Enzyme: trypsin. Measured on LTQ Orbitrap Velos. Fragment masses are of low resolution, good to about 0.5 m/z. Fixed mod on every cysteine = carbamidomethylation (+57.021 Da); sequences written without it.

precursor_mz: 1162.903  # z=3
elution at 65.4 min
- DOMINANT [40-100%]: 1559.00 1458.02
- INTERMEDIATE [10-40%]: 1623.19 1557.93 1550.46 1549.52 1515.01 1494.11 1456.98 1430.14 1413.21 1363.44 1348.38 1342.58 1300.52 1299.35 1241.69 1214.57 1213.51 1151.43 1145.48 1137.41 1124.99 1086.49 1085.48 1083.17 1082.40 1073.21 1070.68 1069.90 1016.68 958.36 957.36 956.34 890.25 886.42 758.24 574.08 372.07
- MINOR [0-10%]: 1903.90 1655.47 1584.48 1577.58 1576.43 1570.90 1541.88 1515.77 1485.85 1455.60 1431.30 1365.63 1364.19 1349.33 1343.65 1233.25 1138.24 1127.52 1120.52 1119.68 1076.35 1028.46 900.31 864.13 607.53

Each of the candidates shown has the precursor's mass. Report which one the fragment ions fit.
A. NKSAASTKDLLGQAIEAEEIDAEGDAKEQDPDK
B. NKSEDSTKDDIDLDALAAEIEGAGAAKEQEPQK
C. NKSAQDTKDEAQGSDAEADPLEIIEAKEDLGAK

Selected: B, NKSEDSTKDDIDLDALAAEIEGAGAAKEQEPQK. The b and y ion matches total 3 for A, 36 for B and 7 for C.

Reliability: 99%
Explained peaks:
y25++ 1299.35
y31+++ 1082.40
y12 1213.51
y28++ 1456.98
y19++ 956.34
y10 1085.48
y13 1342.58
y21++ 1069.90
y24++ 1241.69
y26++ 1363.44
y10 M+1 1086.49
b12 1348.38
y12 M+1 1214.57
b29++ 1494.11
b19++ 1016.68
y7 886.42
y29++ 1515.01
b28++ 1430.14
b21++ 1137.41
b5 574.08
y3 372.07
b20++ 1073.21
b8 890.25
y31++ 1623.19
y32+++ 1124.99
y6 758.24
y14 1455.60
y9 1028.46
y13 M+1 1343.65
b10 1120.52
y22++ 1127.52
b27++ 1365.63
y17++ 864.13
b12 M+1 1349.33